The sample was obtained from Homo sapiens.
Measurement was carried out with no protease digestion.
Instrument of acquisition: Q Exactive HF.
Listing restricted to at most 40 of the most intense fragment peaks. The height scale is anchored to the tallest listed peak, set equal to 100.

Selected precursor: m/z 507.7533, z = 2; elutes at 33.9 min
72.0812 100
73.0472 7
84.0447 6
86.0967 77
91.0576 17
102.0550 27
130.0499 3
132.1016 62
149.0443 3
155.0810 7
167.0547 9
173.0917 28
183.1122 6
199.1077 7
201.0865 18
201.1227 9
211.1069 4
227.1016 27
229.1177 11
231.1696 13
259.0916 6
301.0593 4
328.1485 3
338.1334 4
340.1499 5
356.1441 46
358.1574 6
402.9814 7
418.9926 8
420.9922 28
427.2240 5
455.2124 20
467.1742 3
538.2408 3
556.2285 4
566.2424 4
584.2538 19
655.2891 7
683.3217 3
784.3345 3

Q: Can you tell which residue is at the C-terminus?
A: The residue is leucine or isoleucine (L/I).

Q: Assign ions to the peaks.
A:
y1 +I	132.1016
y2 +V	231.1696
b2 +EE	259.0916
b3 +P	356.1441
b4 +V	455.2124
b5 +E	584.2538
b7 +EA	784.3345
b3-H2O	338.1334
b5-H2O	566.2424
a1	102.0550
a3	328.1485
int EA-CO	173.0917
int EP-CO	199.1077
int EA	201.0865
int VE-CO	201.1227
int VE-H2O	211.1069
int EP	227.1016
int VE	229.1177
int VEE-H2O	340.1499
int VEE	358.1574
imm(V)	72.0812
imm(E-H2O)	84.0447
imm(L/I)	86.0967

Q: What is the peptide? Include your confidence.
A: {"EEPVEEAVI": 0.95}

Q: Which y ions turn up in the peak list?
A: y1 and y2.